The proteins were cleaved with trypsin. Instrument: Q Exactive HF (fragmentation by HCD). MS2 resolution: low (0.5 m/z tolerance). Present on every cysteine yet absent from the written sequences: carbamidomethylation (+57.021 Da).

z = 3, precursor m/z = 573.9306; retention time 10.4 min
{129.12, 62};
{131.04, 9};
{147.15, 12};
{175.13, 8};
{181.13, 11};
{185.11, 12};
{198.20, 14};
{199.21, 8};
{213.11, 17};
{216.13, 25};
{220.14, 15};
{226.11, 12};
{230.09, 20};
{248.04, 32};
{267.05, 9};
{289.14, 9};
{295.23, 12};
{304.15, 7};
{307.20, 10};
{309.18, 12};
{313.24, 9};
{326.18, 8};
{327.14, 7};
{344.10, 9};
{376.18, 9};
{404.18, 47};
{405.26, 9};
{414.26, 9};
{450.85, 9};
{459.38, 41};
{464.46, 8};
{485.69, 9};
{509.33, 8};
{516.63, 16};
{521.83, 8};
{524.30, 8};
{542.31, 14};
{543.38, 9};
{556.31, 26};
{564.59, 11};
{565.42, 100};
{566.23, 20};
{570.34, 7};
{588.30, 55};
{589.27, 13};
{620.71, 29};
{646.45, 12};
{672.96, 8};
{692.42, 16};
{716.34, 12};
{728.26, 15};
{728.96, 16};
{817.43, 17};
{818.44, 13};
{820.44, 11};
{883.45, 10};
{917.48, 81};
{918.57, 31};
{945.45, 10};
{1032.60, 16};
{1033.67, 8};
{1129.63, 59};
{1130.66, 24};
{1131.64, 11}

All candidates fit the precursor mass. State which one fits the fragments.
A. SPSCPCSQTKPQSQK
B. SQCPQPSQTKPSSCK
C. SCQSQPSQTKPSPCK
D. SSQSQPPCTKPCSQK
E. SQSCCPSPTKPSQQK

The answer is C. Count of matched b and y ions: 4 for A, 8 for B, 14 for C, 4 for D and 2 for E.

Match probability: 0.99
Peak annotations:
129.12,y1-H2O
147.15,y1
220.14,a2
230.09,b2-H2O
248.04,b2
289.14,y2-H2O
307.20,y2
376.18,b3
404.18,y3
405.26,y3 M+1
464.46,y8-H2O^2
516.63,y9^2
556.31,y10-H2O^2
565.42,y10^2
570.34,y5-H2O
588.30,y5
589.27,y5 M+1
672.96,y12^2
716.34,y6
817.43,y7
945.45,y8
1032.60,y9
1033.67,y9 M+1
1129.63,y10
1130.66,y10 M+1